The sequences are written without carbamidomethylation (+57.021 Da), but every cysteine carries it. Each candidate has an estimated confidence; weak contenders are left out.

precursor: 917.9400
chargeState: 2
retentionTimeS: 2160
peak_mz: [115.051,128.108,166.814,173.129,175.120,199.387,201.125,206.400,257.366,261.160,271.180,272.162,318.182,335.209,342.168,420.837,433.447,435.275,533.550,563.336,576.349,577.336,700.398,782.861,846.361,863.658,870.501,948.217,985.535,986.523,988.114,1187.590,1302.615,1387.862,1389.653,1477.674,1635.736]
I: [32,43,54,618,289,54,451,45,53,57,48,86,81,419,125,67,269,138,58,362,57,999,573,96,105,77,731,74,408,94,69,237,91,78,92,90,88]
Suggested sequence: SIASSSDSDDGLHQFLR 0.99
Modified residues: none; Formula: C76H119N23O30; Calculated monoisotopic mass: 1833.8493 Da; Mass error: +8.8 ppm; Intensity explained: 57%; Species: Homo sapiens; Measured neutral mass: 1833.865 Da; Stretches of unproven order: S1-I2, S8-D9, G11-L12, F15-L16
What each peak is:
mz,ion
175.12,y1
435.28,y3
563.34,y4
700.40,y5
870.50,y7
985.54,y8
1187.59,y10
1302.62,y11
1389.65,y12
201.13,b2
272.16,b3
271.18,y2-17
173.13,a2
261.16,int. FL

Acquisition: The sample is from Homo sapiens. Peptides were fragmented with HCD.